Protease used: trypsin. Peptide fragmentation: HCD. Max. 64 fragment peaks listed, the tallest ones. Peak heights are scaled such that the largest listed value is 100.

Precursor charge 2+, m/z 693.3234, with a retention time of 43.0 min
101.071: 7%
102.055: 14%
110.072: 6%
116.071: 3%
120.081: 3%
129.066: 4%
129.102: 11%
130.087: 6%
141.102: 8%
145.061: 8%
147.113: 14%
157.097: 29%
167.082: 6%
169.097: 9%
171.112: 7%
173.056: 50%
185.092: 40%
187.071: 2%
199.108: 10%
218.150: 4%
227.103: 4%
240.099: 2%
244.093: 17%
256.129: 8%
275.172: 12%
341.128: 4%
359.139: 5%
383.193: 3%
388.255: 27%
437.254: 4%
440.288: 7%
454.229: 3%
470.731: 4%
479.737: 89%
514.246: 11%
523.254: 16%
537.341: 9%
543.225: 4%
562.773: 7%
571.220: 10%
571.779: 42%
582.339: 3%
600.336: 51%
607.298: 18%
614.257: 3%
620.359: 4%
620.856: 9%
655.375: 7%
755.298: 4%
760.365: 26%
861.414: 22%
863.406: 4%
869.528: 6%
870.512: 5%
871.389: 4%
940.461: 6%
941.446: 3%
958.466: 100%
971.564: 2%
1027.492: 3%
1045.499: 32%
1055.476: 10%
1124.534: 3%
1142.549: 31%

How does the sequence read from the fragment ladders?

Since the precursor at m/z 693.3234 has charge 2+, its neutral mass is 1384.632 Da.

Series: y; read from: C-terminus; start: water plus a proton (19.018):
y1 147.113: +128.095 = K
y2 218.150: +71.037 = A
y3 275.172: +57.022 = G
y4 388.255: +113.083 = L/I
y6 600.336: +212.081 = a gap that may be D + P (this step gives no order)
y7 760.365: +160.029 = C(+57.02)
y8 861.414: +101.049 = T
y9 958.466: +97.052 = P
y10 1045.499: +87.033 = S
y11 1142.549: +97.050 = P
MH+ exceeds the last y ion by 243.09, corresponding to a gap that may be D + Q, or E + N, or G + W (this step gives no order)

b ions in order from the N-terminus, measured from a proton (1.007):
b? 173.056: +172.049 = a gap that may be D + G (this step gives no order)
b? 244.093: +71.037 = A

Putting the steps together: {172.049}APSPTC(cam){212.081}LGAK. This is not a full sequence. Each L may be isoleucine.

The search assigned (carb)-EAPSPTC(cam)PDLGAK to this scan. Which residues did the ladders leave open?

172.049 = (carb)-E (calculated 172.048)
212.081 = PD (calculated 212.080)
Peptide mass: 1384.629 Da (calculated).

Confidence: very strong, 99%
Annotated peaks: y9 at 958.466; y9^2+ at 479.737; y6 at 600.336; b1 at 173.056; y11^2+ at 571.779; internal PS at 185.092; y10 at 1045.499; y11 at 1142.549; internal PS-28 at 157.097; y4 at 388.255; y7 at 760.365; y8 at 861.414; y12^2+ at 607.298; b2 at 244.093; y10^2+ at 523.254; E immonium at 102.055; y1 at 147.113; y3 at 275.172; y1-18 at 129.102; y10-18^2+ at 514.246; internal PT at 199.108; internal PTC(cam)PD at 571.220; internal AP at 169.097; internal APS at 256.129; a1 at 145.061; internal AP-28 at 141.102; y11-18^2+ at 562.773; internal GA-28 at 101.071; internal LG at 171.112; y1-17 at 130.087; internal PS-18 at 167.082; y9-18 at 940.461; internal PTC(cam) at 359.139; internal PTC(cam)-18 at 341.128; y9-18^2+ at 470.731; internal PSPTC(cam) at 543.225; y2 at 218.150; internal GA at 129.066; internal PSPT at 383.193; y10-18 at 1027.492; y11-18 at 1124.534; internal PDLGA at 454.229; y9-17 at 941.446